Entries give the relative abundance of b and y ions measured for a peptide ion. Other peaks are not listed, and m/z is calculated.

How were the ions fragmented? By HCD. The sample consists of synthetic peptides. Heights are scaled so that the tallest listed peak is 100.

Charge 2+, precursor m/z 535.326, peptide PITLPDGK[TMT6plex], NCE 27
211.1441	15	b2+
312.1918	31	b3+
323.1921	15	y4++
376.2757	12	y1+
379.7341	3	y5++
425.2758	18	b4+
433.2972	10	y2+
548.3242	5	y3+
645.3769	100	y4+
758.4610	7	y5+
859.5087	17	y6+

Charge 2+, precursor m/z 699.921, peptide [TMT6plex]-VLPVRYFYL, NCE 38
132.1019	3	y1+
295.1652	27	y2+
329.2386	100	b1+
397.7761	41	b5++
442.3227	92	b2+
479.3078	7	b6++
552.8420	19	b7++
634.3737	16	b8++
638.4438	17	b4+
761.3981	4	y5+
794.5450	1	b5+
860.4665	2	y6+
957.5193	55	y7+
1070.6033	40	y8+
1104.6768	2	b7+

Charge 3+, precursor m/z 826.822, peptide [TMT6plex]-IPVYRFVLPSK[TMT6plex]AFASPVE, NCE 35
148.0604	5	y1+
247.1288	8	y2+
343.2543	100	b1+
344.1816	40	y3+
429.7736	11	b5++
431.2137	12	y4+
503.3078	2	b6++
539.3754	9	b3+
552.8420	7	b7++
609.3840	10	b8++
701.4265	4	b10++
702.4388	8	b4+
880.0554	7	b11++
915.5739	7	b12++
989.1082	16	b13++
1024.6267	16	b14++
1068.1427	24	b15++
1068.6063	76	y17++
1217.7607	6	b8+
1261.6990	8	y10+